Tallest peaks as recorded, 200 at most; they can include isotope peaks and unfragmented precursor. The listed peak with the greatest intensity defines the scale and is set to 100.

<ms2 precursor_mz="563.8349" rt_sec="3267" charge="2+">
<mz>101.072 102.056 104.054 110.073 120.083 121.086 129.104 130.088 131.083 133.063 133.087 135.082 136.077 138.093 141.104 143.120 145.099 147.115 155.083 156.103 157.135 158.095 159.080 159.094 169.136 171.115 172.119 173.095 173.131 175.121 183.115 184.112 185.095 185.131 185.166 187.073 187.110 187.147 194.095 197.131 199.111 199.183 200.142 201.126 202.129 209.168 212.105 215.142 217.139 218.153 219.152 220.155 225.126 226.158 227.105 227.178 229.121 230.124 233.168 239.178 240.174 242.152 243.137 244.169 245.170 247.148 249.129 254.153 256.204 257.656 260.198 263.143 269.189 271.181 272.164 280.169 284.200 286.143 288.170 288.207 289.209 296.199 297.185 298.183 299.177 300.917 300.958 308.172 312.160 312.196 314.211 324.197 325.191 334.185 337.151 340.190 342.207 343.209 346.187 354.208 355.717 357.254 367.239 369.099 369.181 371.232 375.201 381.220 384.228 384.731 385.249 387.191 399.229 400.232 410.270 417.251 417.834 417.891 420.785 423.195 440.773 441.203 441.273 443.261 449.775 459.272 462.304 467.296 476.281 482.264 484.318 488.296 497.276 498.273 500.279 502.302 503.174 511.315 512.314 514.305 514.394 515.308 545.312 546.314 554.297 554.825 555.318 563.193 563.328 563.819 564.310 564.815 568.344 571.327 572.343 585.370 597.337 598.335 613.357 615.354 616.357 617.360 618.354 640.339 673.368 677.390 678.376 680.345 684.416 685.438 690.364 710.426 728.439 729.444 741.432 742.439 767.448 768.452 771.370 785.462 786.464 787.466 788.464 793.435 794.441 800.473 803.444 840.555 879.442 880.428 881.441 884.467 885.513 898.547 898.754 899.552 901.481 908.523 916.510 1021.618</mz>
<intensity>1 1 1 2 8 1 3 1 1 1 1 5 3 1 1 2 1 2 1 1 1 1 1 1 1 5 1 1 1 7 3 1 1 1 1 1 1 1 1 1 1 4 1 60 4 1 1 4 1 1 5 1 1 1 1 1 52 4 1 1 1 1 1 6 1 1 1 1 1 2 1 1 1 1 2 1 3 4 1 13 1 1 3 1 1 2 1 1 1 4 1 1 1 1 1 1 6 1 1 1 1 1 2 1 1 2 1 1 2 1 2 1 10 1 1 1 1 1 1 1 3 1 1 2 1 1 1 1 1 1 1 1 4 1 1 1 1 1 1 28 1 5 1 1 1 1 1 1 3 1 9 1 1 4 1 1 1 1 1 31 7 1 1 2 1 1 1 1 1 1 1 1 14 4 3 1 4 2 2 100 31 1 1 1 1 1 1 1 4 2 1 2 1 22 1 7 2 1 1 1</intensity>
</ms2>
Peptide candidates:
1. DLIGLTPEIR | 99%
Modified residues: none | Monoisotopic mass: 1125.6394 Da | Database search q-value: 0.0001 | Neutral mass: 1125.655 Da | Residues the ladder does not order: D1-L2
Fragment annotation: [(102.056, "imm E"), (143.120, "internal-IG-CO"), (158.095, "y1-NH3"), (171.115, "internal-IG"), (172.119, "internal-IG isotope"), (175.121, "y1"), (187.147, "internal-LT-CO"), (197.131, "internal-LT-H2O"), (199.111, "internal-TP"), (199.183, "internal-LI-CO"), (201.126, "a2"), (202.129, "a2 isotope"), (215.142, "internal-LT"), (225.126, "internal-EI-H2O"), (227.105, "internal-PE"), (227.178, "internal-LI"), (229.121, "b2"), (230.124, "b2 isotope"), (243.137, "internal-EI"), (254.153, "internal-GLT-H2O"), (271.181, "y2-NH3"), (272.164, "internal-GLT"), (284.200, "internal-LIG"), (288.207, "y2"), (289.209, "y2 isotope"), (299.177, "y5-H2O++"), (312.196, "internal-LTP"), (314.211, "a3"), (324.197, "b3-H2O"), (340.190, "internal-PEI"), (342.207, "b3"), (343.209, "b3 isotope"), (355.717, "y6-H2O++"), (371.232, "a4"), (381.220, "b4-H2O"), (384.228, "y7-H2O++"), (384.731, "y7-H2O++ isotope"), (385.249, "internal-IGLT"), (399.229, "b4"), (400.232, "b4 isotope"), (417.251, "y3"), (440.773, "y8-H2O++"), (441.273, "y8-H2O++ isotope"), (449.775, "y8++"), (484.318, "a5"), (497.276, "y4-NH3"), (512.314, "b5"), (514.305, "y4"), (515.308, "y4 isotope"), (554.825, "parent-H2O++"), (555.318, "parent-NH3++"), (585.370, "a6"), (613.357, "b6"), (615.354, "y5"), (616.357, "y5 isotope"), (617.360, "y5 2nd isotope"), (710.426, "y6-H2O"), (728.439, "y6"), (729.444, "y6 isotope"), (767.448, "y7-H2O"), (768.452, "y7-H2O isotope"), (785.462, "y7"), (786.464, "y7 isotope"), (787.466, "y7 2nd isotope"), (788.464, "y7 3rd isotope"), (898.547, "y8"), (899.552, "y8 isotope")]

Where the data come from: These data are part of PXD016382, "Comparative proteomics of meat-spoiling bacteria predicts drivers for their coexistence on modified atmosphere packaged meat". Experimental condition: material: bacterial cells; medium: meat simulation medium; time: exponential growth phase. Protease for the digest: trypsin. Measured on Q Exactive HF-X (HCD).